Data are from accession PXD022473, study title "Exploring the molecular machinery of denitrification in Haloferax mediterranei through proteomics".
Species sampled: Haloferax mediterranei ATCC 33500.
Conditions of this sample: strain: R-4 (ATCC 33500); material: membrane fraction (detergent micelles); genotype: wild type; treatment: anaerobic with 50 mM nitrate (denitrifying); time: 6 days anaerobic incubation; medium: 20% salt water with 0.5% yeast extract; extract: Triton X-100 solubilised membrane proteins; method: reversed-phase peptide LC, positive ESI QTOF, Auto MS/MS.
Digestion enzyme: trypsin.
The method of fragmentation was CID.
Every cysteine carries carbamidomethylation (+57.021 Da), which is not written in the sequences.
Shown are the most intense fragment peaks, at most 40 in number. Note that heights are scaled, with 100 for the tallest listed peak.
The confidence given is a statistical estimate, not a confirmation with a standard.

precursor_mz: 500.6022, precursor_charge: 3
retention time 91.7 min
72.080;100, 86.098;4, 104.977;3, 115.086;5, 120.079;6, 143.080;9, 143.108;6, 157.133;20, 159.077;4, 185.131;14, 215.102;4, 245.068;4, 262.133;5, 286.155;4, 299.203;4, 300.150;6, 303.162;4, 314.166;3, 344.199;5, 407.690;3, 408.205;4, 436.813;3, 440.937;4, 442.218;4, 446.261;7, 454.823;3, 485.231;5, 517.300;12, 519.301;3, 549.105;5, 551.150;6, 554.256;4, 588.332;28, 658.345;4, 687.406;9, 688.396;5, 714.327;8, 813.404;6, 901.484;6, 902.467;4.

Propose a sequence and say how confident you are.
AIEDAVDVVAAAIDK
Reliability: near certain, 99%

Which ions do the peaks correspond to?
72.08 (imm V), 86.10 (imm L/I), 115.09 (int(AA-CO)), 143.08 (int(AA)), 157.13 (a2), 185.13 (b2), 215.10 (int(VD)), 286.16 (y6-NH3++), 314.17 (b3), 344.20 (y7++), 446.26 (y4), 517.30 (y5), 588.33 (y6), 658.35 (y13++), 687.41 (y7), 714.33 (b7), 813.40 (b8), 901.48 (y9)